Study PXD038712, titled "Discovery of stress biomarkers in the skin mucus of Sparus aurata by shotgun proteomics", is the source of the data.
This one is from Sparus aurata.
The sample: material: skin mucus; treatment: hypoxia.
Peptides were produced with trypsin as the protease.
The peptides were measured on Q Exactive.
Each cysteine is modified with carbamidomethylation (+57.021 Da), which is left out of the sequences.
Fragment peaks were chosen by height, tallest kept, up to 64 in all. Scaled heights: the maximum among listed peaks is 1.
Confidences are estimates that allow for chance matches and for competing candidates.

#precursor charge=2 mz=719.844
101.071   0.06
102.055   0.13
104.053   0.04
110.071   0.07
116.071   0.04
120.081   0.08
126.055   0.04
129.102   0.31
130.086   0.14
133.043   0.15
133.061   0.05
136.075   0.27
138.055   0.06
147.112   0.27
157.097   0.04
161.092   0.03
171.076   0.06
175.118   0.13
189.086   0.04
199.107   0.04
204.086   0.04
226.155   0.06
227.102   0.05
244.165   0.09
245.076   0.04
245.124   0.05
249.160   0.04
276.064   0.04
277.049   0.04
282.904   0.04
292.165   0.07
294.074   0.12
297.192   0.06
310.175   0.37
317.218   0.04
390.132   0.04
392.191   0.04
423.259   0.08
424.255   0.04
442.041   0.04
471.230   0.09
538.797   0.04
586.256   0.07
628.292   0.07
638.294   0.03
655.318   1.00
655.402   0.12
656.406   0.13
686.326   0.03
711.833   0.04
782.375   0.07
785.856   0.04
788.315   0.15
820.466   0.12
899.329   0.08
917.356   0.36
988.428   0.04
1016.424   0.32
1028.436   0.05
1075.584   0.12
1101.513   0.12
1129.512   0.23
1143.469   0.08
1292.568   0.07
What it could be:
  RQADDSDEVIYK [0.99]
PTMs: none | Formula: C60H95N17O24 | Cleavages seen: 7 of 11 | Species: Sparus aurata | Precursor neutral mass: 1437.673 Da | Order not shown by the fragments: R1-D4, S6-D7
Peak annotations:
101.071  Imm-Q
102.055  Imm-E
129.102  y1-H2O
130.086  y1-NH3
136.075  Imm-Y
147.112  y1
292.165  y2-H2O
310.175  y2
423.259  y3
471.230  b4
586.256  b5
788.315  b7
917.356  b8
988.428  a9
1016.424  b9
1101.513  a10
1129.512  b10
1292.568  b11